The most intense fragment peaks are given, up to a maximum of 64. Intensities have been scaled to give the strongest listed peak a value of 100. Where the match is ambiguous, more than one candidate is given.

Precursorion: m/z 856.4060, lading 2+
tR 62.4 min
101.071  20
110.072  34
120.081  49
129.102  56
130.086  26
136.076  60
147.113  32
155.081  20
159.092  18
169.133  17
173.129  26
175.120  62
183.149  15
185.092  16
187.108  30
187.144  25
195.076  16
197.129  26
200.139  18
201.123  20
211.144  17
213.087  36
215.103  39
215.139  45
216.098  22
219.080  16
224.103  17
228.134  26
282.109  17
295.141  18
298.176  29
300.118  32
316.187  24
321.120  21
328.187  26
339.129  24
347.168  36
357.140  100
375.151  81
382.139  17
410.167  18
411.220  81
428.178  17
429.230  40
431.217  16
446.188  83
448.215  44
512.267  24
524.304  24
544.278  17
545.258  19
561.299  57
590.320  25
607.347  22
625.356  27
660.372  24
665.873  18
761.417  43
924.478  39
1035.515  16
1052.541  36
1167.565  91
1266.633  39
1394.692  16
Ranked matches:
1. [Acetyl]-STSGAVDQYTVLTGDR, 90%
Modifications: acetylation on the N-terminus; Formula: C71H114N20O29; Calculated monoisotopic mass: 1710.8061 Da; Precursor mass error: -5.0 ppm; Intensity explained: 59%; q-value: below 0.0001; Protein: Enhancer of yellow 2 transcription factor (e(y)2, Q9VYX1); Location: 2-17; Protein's organism: Drosophila melanogaster; Observed mass: 1710.797 Da
Ion assignments:
mz,ion
101.07,imm(Q)
136.08,imm(Y)
173.13,TV-CO internal
175.12,y1
187.11,VD-CO internal
187.14,LT-CO internal
197.13,LT-H2O internal
201.12,TV internal
213.09,b2-H2O
215.10,VD internal
215.14,LT internal
216.10,SGA internal
228.13,GAV internal
300.12,b3-H2O
347.17,y3
357.14,b4-H2O
375.15,b4
428.18,b5-H2O
446.19,b5
448.22,y4
544.28,y5-NH3
545.26,b6
561.30,y5
660.37,y6
761.42,y7
924.48,y8
1035.52,y9-NH3
1052.54,y9
1167.57,y10
1266.63,y11
1394.69,y13

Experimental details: Taxon: Drosophila melanogaster. The protein sample was treated with trypsin for digestion. These are HCD spectra acquired on Q Exactive.